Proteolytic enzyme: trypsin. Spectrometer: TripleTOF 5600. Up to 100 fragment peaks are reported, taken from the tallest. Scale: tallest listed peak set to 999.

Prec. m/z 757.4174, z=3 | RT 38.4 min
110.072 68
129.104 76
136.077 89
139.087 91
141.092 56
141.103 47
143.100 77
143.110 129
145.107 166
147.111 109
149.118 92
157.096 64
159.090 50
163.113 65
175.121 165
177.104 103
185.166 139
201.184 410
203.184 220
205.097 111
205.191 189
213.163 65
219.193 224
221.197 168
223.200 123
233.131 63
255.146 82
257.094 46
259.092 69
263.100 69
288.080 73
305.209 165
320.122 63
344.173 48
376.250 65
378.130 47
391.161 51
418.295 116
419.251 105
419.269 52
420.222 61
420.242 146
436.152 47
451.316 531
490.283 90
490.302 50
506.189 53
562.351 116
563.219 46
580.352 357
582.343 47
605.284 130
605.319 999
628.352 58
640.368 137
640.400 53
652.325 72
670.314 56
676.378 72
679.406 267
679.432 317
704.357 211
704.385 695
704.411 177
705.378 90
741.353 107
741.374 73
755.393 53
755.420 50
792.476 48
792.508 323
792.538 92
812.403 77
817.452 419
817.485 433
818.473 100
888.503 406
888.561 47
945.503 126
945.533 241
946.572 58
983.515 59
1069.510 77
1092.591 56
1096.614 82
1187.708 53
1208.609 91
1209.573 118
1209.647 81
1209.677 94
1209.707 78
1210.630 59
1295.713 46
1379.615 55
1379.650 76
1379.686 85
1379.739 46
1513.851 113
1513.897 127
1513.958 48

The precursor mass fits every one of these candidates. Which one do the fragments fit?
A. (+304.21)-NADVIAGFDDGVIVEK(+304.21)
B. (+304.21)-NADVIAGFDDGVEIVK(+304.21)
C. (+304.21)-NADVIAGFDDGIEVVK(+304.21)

A, that is, (+304.21)-NADVIAGFDDGVIVEK(+304.21).

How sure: 0.99
Marked peaks: 451.316 (y1), 580.352 (y2), 679.432 (y3), 792.508 (y4), 419.251 (b1), 490.302 (b2), 605.319 (b3), 704.385 (b4), 817.485 (b5), 888.503 (b6), 945.533 (b7), 1092.591 (b8), 1379.686 (b11), 562.351 (y2-H2O), 288.080 (internal DDG), 320.122 (internal GFD), 378.130 (internal FDD), 391.161 (internal AGFD)